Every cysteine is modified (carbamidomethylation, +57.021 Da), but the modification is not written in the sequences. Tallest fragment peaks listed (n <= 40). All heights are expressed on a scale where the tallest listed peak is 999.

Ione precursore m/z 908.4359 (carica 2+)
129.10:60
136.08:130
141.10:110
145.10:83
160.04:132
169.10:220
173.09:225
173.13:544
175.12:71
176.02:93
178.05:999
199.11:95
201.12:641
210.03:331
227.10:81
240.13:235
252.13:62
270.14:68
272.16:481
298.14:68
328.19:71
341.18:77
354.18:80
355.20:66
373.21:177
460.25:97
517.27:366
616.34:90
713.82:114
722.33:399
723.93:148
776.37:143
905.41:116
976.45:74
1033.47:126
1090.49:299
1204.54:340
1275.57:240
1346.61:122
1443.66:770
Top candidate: SIATPAANGGAECVGPTSR
Posterior probability: 99%
Mass error: -0.5 ppm
Residues whose order the peaks leave open: S1-I2, P16-S18
Identified fragments:
175.12 y(1)
460.25 y(4)
517.27 y(5)
616.34 y(6)
776.37 y(7)
905.41 y(8)
976.45 y(9)
1033.47 y(10)
1090.49 y(11)
1204.54 y(12)
1275.57 y(13)
1346.61 y(14)
1443.66 y(15)
722.33 y(15) 2+
201.12 b(2)
272.16 b(3)
373.21 b(4)
713.82 y(15)-NH3 2+
355.20 b(4)-H2O
173.13 a(2)
141.10 internal-PA-CO
145.10 internal-AT-CO
169.10 internal-PA
173.09 internal-AT
199.11 internal-TP
240.13 internal-PAA
252.13 internal-ATP-H2O
270.14 internal-ATP
341.18 internal-ATPA
354.18 internal-PAAN

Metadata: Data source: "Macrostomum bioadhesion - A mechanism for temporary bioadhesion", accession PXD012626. Organism(s): Macrostomum lignano. Digestion was done with trypsin. The fragmentation method was HCD, and the measurements were made on Q Exactive.